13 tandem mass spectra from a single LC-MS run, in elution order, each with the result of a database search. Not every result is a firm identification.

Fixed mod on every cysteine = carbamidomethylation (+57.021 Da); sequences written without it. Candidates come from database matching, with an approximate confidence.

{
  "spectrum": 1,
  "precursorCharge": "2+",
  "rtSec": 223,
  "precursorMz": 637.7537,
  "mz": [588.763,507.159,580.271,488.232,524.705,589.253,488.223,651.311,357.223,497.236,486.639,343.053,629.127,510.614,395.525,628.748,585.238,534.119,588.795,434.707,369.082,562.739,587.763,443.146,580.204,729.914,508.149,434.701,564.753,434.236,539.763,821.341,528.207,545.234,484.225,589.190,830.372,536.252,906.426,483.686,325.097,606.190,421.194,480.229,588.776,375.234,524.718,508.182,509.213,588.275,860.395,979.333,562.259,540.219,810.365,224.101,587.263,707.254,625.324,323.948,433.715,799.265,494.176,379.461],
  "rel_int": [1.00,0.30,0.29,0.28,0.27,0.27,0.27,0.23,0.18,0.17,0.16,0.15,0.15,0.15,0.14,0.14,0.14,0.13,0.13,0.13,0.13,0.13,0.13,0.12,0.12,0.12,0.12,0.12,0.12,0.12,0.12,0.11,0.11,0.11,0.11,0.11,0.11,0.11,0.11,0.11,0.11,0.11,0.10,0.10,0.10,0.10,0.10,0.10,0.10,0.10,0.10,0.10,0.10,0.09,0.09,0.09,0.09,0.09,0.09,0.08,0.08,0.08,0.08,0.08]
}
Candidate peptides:
#1 SNS[Phospho]PGTASSGSSR [moderate]
#2 S[Phospho]NSPGTASSGSSR [very weak]
Localization is not certain.
Protein: Zinc finger C2HC domain-containing protein 1A (ZC2HC1A, Q96GY0)
Protein's organism: Homo sapiens
Peak annotations, assuming the first: {"369.082": "b3", "488.232": "y11-H3PO4++", "528.207": "y11-H2O++", "562.259": "y6-H2O", "580.271": "y6", "585.238": "y12-H2O++", "588.763": "prec-H3PO4++", "606.190": "b6-H2O", "628.748": "prec-H2O++", "651.311": "y7", "906.426": "y10"}

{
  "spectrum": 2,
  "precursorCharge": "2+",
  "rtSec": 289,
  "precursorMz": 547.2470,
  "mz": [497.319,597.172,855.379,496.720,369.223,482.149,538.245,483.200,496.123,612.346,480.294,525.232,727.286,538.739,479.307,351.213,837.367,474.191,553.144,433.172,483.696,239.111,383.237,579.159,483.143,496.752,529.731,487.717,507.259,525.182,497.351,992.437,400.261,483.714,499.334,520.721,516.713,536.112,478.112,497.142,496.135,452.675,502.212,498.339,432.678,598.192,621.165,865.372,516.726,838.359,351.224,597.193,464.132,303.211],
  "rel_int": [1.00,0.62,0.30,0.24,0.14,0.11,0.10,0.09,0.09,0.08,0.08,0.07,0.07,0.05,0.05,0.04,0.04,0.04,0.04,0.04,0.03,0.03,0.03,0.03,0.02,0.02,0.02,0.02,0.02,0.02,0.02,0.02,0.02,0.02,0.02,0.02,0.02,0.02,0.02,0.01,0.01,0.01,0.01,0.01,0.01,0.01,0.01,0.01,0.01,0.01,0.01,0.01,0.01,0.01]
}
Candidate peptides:
#1 THY[Phospho]DPPRK [very strong]
Cleavages seen: 7 of 7
Peak annotations: {"239.111": "b2", "303.211": "y2", "351.213": "internal-PPR", "383.237": "y3-NH3", "400.261": "y3", "464.132": "b3-H2O", "474.191": "b7++", "479.307": "y4-H2O", "480.294": "y4-NH3", "482.149": "b3", "487.717": "y7-H2O++", "496.123": "internal-HY[Phospho]D", "496.720": "y7++", "497.319": "y4", "538.245": "prec-H2O++", "538.739": "prec-NH3++", "579.159": "b4-H2O", "597.172": "b4", "612.346": "y5", "837.367": "y6-H2O", "838.359": "y6-NH3", "855.379": "y6", "992.437": "y7"}

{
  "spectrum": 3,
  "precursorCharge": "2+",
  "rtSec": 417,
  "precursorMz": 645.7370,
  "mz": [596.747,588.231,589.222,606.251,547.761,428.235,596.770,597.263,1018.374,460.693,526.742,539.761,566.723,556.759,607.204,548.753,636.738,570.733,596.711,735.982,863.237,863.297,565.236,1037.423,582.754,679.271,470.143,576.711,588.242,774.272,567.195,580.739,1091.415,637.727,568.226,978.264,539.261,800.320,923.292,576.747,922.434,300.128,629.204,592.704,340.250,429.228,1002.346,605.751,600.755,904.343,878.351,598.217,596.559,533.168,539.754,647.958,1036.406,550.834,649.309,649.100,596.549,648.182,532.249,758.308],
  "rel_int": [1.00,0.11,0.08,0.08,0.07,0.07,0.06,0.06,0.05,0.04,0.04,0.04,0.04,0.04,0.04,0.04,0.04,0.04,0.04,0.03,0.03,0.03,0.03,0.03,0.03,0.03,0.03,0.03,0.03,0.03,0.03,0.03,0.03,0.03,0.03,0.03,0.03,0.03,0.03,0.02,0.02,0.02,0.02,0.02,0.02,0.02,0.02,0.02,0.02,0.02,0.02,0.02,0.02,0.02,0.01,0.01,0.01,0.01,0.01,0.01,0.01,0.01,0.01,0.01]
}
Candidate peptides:
#1 RRDS[Phospho]YY[Phospho]DR [moderate]
#2 RRDSY[Phospho]Y[Phospho]DR [very weak]
#3 RRDS[Phospho]Y[Phospho]YDR [very weak]
Localization is not certain.
Protein: Transformer-2 protein homolog alpha (TRA2A, Q13595)
Protein's organism: Homo sapiens
Peak annotations, assuming the first: {"428.235": "b3", "533.168": "y3", "596.747": "prec-H3PO4++", "636.738": "prec-H2O++", "758.308": "b5", "863.237": "y5", "978.264": "y6", "1018.374": "b7-H3PO4", "1036.406": "y7-H3PO4"}

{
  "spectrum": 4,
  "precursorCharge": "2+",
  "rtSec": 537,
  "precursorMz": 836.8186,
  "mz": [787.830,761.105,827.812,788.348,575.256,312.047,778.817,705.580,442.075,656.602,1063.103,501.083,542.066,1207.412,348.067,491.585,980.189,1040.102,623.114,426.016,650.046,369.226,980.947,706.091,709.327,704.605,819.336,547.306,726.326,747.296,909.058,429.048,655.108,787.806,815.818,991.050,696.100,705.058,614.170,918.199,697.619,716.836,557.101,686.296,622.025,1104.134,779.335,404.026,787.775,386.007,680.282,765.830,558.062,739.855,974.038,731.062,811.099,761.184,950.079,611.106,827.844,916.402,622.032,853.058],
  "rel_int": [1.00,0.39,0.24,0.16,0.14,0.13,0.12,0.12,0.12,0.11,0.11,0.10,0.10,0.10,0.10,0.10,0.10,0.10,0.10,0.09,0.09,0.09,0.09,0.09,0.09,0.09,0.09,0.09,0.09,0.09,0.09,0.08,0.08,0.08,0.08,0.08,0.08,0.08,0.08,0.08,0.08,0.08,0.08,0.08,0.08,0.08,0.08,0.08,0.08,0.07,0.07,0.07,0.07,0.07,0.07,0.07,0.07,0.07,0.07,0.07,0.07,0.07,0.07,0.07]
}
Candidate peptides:
#1 TPS[Phospho]RHSCSGSS[Phospho]PPR [very weak]
#2 T[Phospho]PSRHSCSGSS[Phospho]PPR [very weak]
Localization is not certain.
Peak annotations, assuming the first: {"369.226": "y3", "680.282": "y6", "787.830": "prec-H3PO4++", "827.812": "prec-H2O++", "916.402": "y9-H3PO4"}

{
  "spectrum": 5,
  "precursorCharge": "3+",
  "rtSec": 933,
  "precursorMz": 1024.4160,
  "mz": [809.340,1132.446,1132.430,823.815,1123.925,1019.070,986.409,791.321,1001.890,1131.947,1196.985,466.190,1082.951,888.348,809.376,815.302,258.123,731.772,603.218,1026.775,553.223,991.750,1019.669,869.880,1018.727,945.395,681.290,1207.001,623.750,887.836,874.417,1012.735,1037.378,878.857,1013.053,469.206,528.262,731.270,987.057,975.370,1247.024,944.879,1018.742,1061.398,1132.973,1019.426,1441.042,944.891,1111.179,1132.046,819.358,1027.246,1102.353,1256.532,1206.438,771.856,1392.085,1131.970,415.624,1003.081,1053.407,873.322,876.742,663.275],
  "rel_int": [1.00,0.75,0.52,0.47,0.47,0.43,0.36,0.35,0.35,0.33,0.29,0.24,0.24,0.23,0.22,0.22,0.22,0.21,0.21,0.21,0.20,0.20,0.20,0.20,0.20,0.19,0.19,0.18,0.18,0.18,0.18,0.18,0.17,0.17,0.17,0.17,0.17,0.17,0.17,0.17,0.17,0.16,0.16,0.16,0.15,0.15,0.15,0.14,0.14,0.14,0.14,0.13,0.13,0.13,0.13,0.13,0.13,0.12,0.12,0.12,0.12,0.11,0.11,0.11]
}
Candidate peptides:
#1 QSSYSQQPYNNQGQQQNM[Oxidation]ESSGS[Phospho]QGGR [weak]
#2 QSSYSQQPYNNQGQQQNM[Oxidation]ES[Phospho]SGSQGGR [very weak]
#3 QSSYSQQPYNNQGQQQNM[Oxidation]ESS[Phospho]GSQGGR [very weak]
Localization is not certain.
Protein: TATA-binding protein-associated factor 2N (TAF15, Q92804)
Protein's organism: Homo sapiens
Peak annotations, assuming the first: {"466.190": "b4", "553.223": "b5", "603.218": "y11++", "663.275": "b6-H2O", "681.290": "b6", "731.270": "y13++", "731.772": "y13++ isotope", "791.321": "b7-H2O", "809.340": "b7", "815.302": "y8", "823.815": "y15++", "887.836": "y16++", "944.879": "y17++", "991.750": "prec-H3PO4+++", "1001.890": "y18++", "1003.081": "prec-CH4SO+++", "1018.742": "prec-NH3+++", "1019.070": "prec-NH3+++ isotope", "1082.951": "y20-H3PO4++", "1131.947": "y20++"}

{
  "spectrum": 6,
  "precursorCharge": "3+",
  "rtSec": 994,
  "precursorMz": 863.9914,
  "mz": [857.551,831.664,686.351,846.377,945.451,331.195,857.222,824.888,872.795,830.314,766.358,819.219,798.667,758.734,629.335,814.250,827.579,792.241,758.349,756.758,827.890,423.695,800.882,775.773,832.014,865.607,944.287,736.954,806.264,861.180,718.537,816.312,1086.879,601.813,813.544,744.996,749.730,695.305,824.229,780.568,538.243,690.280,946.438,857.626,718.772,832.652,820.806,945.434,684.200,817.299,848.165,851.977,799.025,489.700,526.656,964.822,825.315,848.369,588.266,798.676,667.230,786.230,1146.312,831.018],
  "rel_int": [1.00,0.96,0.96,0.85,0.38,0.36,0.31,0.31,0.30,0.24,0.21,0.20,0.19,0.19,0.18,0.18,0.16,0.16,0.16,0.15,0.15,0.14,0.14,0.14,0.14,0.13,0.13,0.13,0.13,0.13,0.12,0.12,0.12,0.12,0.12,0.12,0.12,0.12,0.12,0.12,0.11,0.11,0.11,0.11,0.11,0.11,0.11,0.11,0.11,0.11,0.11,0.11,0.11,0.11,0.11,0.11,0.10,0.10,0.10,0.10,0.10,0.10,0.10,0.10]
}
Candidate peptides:
#1 HTPNTS[Phospho]DNEGS[Phospho]DTEVCGPNSPSK [very weak]
#2 HT[Phospho]PNTSDNEGS[Phospho]DTEVCGPNSPSK [very weak]
#3 HTPNT[Phospho]SDNEGS[Phospho]DTEVCGPNSPSK [very weak]
#4 HT[Phospho]PNTS[Phospho]DNEGSDTEVCGPNSPSK [very weak]
Localization is not certain.
Peak annotations, assuming the first: {"331.195": "y3", "423.695": "y8++", "489.700": "b9-H3PO4++", "588.266": "y11++", "629.335": "y6", "686.351": "y7", "749.730": "b13-H2O++", "758.734": "b13++", "814.250": "b14-H2O++", "846.377": "y8", "872.795": "b15++", "944.287": "b16-NH3++", "945.451": "y9", "1086.879": "b19++"}

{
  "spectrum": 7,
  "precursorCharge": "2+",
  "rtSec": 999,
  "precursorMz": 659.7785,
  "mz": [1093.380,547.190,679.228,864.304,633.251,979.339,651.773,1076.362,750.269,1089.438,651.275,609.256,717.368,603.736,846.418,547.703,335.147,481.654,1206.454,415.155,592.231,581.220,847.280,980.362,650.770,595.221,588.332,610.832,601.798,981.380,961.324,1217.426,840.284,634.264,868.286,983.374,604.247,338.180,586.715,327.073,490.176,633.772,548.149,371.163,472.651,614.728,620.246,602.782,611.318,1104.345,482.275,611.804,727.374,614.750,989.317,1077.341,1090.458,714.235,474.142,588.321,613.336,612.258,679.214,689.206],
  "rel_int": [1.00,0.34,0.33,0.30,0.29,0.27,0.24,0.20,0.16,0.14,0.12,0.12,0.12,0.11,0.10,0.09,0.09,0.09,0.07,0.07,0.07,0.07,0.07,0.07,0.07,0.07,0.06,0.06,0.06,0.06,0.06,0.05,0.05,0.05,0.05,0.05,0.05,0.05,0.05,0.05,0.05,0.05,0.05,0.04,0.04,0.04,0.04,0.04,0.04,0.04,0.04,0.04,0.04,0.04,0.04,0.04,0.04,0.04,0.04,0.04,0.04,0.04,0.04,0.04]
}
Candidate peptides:
#1 TQY[Phospho]EEHIYR [strong]
Cleavages seen: 7 of 8
Protein: Paired amphipathic helix protein Sin3a (SIN3A, Q96ST3)
Protein's organism: Homo sapiens
Peak annotations: {"338.180": "y2", "588.321": "y4", "609.256": "y8++", "650.770": "prec-H2O++", "651.275": "prec-NH3++", "717.368": "y5", "846.418": "y6", "868.286": "b6", "981.380": "b7", "1089.438": "y7"}

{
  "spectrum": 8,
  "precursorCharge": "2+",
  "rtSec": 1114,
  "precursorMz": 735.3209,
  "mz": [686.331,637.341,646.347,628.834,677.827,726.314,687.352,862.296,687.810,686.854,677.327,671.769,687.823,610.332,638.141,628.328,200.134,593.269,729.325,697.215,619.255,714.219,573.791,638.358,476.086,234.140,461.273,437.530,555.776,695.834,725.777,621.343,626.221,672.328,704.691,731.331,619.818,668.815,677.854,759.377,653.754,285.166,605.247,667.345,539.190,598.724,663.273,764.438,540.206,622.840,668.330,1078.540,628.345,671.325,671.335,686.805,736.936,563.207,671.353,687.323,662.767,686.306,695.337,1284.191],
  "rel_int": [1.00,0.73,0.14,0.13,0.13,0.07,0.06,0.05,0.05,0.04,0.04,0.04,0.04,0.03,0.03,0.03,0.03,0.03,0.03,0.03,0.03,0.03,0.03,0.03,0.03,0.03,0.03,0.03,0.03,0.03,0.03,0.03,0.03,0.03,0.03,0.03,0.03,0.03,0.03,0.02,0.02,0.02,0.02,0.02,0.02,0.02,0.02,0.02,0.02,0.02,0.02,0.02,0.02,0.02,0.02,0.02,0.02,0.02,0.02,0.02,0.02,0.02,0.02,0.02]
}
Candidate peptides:
#1 RQSS[Phospho]S[Phospho]RFNLSK [weak]
#2 RQS[Phospho]SS[Phospho]RFNLSK [weak]
#3 RQS[Phospho]S[Phospho]SRFNLSK [very weak]
Localization is not certain.
Protein: Serine/threonine-protein phosphatase 2A 56 kDa regulatory subunit delta isoform (PPP2R5D, Q14738)
Protein's organism: Homo sapiens
Peak annotations, assuming the first: {"234.140": "y2", "285.166": "b2", "461.273": "y4", "539.190": "b4", "653.754": "b10-NH3++", "686.331": "prec-H3PO4++", "726.314": "prec-H2O++", "764.438": "y6", "862.296": "b6"}

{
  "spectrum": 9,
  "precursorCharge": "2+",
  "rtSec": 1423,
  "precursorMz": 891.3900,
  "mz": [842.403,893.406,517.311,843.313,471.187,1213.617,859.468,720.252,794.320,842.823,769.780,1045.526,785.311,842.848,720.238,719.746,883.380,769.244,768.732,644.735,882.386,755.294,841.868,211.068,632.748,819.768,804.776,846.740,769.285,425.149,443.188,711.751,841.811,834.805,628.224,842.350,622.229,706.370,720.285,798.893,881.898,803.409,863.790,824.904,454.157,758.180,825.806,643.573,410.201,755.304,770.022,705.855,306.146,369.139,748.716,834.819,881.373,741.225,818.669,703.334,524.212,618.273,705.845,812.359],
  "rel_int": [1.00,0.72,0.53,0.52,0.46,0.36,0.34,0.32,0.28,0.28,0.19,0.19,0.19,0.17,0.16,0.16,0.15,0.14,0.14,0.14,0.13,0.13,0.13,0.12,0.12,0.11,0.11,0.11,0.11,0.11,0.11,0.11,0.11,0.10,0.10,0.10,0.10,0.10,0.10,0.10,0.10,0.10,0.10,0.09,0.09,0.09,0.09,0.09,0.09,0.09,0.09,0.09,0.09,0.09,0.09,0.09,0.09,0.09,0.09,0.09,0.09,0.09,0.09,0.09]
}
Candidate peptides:
#1 SADGS[Phospho]APAGEGEGVTLQR [moderate]
#2 S[Phospho]ADGSAPAGEGEGVTLQR [very weak]
Localization is not certain.
Protein: Large neutral amino acids transporter small subunit 1 (SLC7A5, Q01650)
Protein's organism: Homo sapiens
Peak annotations, assuming the first: {"471.187": "b6-H3PO4", "517.311": "y4", "705.855": "y15-H3PO4++", "798.893": "y17-H3PO4++", "812.359": "y16++", "842.403": "prec-H3PO4++", "859.468": "y8", "882.386": "prec-H2O++", "1045.526": "y10", "1213.617": "y12"}

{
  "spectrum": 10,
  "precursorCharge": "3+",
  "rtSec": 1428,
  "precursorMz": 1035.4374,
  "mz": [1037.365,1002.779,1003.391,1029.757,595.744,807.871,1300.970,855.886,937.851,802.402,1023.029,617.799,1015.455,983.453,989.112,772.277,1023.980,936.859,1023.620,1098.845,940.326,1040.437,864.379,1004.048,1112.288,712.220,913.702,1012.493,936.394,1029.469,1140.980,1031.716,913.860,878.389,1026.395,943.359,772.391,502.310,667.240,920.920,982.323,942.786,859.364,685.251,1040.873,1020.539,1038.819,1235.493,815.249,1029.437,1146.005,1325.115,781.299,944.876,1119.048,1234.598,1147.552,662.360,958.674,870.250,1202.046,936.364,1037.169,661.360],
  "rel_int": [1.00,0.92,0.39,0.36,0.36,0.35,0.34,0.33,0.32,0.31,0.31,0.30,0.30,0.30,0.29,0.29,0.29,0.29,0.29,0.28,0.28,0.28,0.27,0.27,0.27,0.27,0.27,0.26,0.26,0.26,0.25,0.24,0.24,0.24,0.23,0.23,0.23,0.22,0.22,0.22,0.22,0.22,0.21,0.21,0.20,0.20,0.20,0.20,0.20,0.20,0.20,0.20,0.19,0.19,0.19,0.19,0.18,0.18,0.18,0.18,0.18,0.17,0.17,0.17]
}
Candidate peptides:
#1 EQDNSES[Phospho]PNGRTS[Phospho]PLVSQNNEQGSTLR [very weak]
#2 EQDNS[Phospho]ESPNGRTS[Phospho]PLVSQNNEQGSTLR [very weak]
Localization is not certain.
Peak annotations, assuming the first: {"661.360": "y6", "685.251": "b6-H2O", "772.277": "b7-H3PO4", "772.391": "y7-H2O", "781.299": "b14-H3PO4++", "870.250": "b7", "936.364": "b16++", "936.859": "b16++ isotope", "1002.779": "prec-H3PO4+++", "1012.493": "y18++", "1029.437": "prec-H2O+++", "1029.757": "prec-NH3+++"}

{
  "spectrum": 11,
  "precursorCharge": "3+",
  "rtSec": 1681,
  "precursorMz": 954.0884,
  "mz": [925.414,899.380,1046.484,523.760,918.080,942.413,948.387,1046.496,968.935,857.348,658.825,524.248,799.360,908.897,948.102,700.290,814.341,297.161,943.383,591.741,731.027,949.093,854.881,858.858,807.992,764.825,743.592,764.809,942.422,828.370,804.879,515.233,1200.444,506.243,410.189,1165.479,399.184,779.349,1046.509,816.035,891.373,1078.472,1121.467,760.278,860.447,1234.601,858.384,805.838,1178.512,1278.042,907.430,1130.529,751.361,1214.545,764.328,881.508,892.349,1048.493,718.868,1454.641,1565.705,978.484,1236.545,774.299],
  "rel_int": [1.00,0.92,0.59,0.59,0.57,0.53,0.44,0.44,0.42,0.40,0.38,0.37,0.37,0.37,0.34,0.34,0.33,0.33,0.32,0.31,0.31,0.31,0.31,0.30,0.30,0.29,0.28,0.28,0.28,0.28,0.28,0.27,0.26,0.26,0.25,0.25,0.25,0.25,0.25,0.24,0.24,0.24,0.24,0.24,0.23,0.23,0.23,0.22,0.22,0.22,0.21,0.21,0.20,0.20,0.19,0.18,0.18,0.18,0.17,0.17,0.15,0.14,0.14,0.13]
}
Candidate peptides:
#1 RISSS[Phospho]SVQPCSEEVSTPQDSLAQCK [very weak]
#2 RISSSS[Phospho]VQPCSEEVSTPQDSLAQCK [very weak]
#3 RISS[Phospho]SSVQPCSEEVSTPQDSLAQCK [very weak]
#4 RIS[Phospho]SSSVQPCSEEVSTPQDSLAQCK [very weak]
Localization is not certain.
Protein: Probable helicase with zinc finger domain (HELZ, P42694)
Protein's organism: Homo sapiens
Peak annotations, assuming the first: {"399.184": "b7++", "506.243": "y4", "515.233": "y9-NH3++", "523.760": "y9++", "591.741": "b10++", "779.349": "b7-H2O", "857.348": "b15++", "899.380": "b16-NH3++", "907.430": "b17-H3PO4++", "925.414": "b8", "948.102": "prec-H2O+++", "1046.496": "y9", "1121.467": "b20++", "1130.529": "y10-NH3", "1165.479": "b10-NH3"}

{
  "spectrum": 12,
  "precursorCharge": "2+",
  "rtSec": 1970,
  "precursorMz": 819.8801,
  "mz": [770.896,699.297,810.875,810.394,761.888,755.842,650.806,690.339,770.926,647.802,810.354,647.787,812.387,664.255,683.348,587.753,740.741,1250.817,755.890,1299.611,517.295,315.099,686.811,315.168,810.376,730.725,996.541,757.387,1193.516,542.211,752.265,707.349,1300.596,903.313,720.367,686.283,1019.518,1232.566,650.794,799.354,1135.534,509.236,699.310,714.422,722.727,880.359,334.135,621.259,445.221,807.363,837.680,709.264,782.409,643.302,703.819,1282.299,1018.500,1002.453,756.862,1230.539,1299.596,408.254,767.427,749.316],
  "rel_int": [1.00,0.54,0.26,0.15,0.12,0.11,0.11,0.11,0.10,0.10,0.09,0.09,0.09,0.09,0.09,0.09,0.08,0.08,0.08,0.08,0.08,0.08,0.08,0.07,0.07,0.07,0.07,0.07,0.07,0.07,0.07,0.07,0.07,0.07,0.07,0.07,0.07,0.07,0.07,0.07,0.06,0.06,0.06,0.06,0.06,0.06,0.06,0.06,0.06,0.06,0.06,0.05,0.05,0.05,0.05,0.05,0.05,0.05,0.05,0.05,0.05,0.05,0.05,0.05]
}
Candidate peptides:
#1 KLPS[Phospho]DSGDLEALEGK [moderate]
#2 KLPSDS[Phospho]GDLEALEGK [very weak]
Localization is not certain.
Protein: Ribosome quality control complex subunit NEMF (NEMF, O60524)
Protein's organism: Homo sapiens
Peak annotations, assuming the first: {"315.168": "y3-H2O", "408.254": "b4-H3PO4", "517.295": "y5", "621.259": "b5", "699.297": "y13++", "755.842": "y14++", "770.896": "prec-H3PO4++", "810.875": "prec-H2O++", "880.359": "b8", "1018.500": "y10", "1193.516": "b11", "1299.611": "y13-H3PO4"}

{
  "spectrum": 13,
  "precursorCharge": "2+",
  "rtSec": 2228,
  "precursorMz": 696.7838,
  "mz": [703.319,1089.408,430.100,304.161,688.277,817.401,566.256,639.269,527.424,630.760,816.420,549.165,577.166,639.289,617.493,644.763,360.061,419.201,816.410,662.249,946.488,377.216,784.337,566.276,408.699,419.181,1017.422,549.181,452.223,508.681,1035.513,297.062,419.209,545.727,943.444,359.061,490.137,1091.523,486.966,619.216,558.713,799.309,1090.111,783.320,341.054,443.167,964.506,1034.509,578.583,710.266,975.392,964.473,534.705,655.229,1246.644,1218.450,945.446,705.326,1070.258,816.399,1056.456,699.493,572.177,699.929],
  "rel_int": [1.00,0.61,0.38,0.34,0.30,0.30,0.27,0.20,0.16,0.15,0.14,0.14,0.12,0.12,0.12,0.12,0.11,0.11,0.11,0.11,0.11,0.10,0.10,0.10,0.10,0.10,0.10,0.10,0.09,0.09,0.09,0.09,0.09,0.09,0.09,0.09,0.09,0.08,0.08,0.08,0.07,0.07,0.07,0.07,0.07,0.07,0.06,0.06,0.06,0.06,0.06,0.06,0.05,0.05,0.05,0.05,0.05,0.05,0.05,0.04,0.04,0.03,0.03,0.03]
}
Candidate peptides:
#1 DY[Phospho]AFIHFDER [very strong]
Cleavages seen: 9 of 9
Protein: Heterogeneous nuclear ribonucleoprotein Q (SYNCRIP, O60506)
Protein's organism: Homo sapiens
Peak annotations: {"304.161": "y2", "341.054": "b2-H2O", "359.061": "b2", "408.699": "y6++", "419.181": "y3", "430.100": "b3", "566.256": "y4", "577.166": "b4", "630.760": "y9-NH3++", "639.269": "y9++", "688.277": "prec-NH3++", "703.319": "y5", "816.399": "y6", "945.446": "y7-H2O", "1034.509": "y8", "1089.408": "b8", "1218.450": "b9"}

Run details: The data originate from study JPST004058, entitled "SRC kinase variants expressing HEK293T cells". The sample under study is from Homo sapiens. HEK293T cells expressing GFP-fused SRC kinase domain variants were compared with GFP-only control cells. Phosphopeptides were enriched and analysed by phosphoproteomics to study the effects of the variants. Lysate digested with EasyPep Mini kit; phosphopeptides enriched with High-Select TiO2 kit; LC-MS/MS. Recorded for this sample: strain: HEK293T; material: cell lysate; extract: TiO2 phosphopeptide enrichment. Cleaved with trypsin.